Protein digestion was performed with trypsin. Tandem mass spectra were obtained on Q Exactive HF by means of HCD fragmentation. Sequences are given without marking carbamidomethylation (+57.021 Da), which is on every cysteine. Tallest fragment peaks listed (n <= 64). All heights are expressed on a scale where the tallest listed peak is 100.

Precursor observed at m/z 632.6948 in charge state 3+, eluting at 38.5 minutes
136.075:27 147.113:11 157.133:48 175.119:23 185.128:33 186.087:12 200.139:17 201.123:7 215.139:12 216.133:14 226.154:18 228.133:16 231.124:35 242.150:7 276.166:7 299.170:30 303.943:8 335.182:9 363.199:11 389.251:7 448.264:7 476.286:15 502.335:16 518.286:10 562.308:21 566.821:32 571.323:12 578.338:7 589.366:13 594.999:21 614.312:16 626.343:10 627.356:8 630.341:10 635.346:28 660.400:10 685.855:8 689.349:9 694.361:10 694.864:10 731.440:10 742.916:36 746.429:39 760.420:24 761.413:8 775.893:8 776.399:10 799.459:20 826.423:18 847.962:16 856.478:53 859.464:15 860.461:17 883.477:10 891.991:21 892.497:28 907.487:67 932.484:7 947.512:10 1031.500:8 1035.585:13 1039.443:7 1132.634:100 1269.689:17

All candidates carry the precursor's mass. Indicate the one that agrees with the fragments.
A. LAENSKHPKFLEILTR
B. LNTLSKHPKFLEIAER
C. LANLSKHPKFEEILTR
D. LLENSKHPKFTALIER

It is C, LANLSKHPKFEEILTR. Per candidate, the matched b and y ions number 7 for A, 3 for B, 17 for C and 2 for D.

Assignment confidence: very high, 99%
Peak annotations: 175.119: y1 | 276.166: y2 | 389.251: y3 | 502.335: y4 | 760.420: y6 | 907.487: y7 | 1035.585: y8 | 1132.634: y9 | 566.821: y9^2 | 1269.689: y10 | 635.346: y10^2 | 742.916: y12^2 | 799.459: y13^2 | 856.478: y14^2 | 571.323: y14^3 | 891.991: y15^2 | 594.999: y15^3 | 185.128: b2 | 299.170: b3 | 626.343: y10-H2O^2 | 847.962: y14-NH3^2 | 883.477: y15-NH3^2 | 746.429: b7-H2O | 157.133: a2 | 186.087: int. AN | 200.139: int. NL-CO | 201.123: int. LS | 215.139: int. LT | 216.133: int. SK | 226.154: int. PK | 228.133: int. NL | 892.497: y15^2 isotope